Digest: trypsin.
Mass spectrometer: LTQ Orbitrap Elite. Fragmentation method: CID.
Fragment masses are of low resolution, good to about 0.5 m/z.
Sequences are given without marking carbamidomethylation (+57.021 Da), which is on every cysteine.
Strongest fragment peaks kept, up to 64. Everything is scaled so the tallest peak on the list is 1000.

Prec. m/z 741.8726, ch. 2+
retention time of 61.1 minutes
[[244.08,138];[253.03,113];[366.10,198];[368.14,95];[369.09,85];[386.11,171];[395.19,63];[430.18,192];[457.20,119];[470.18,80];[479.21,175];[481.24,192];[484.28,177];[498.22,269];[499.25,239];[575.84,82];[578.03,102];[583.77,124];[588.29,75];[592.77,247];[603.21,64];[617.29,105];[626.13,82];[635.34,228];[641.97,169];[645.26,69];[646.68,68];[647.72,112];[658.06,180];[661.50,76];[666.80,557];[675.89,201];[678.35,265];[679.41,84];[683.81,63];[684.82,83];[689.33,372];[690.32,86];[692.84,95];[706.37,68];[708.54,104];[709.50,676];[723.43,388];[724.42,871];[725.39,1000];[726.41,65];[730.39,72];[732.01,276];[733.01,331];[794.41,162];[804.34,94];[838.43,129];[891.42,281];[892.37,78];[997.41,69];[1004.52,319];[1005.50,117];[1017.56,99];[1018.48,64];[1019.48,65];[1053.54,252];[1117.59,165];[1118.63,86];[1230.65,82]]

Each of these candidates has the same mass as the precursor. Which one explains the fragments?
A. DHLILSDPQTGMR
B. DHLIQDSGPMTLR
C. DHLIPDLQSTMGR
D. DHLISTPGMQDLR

Answer: A
b and y ions matched: 14 for A, 8 for B, 12 for C and 7 for D.

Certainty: almost certain
Annotation:
253.03 → b2+
366.10 → b3+
479.21 → b4+
661.50 → b6-H2O+
689.33 → y6+
690.32 → y6+ 13C
733.01 → prec-H2O++
794.41 → b7+
804.34 → y7+
891.42 → y8+ or b8+
1004.52 → y9+
1005.50 → y9+ 13C
1019.48 → b9+
1117.59 → y10+
1118.63 → y10+ 13C
1230.65 → y11+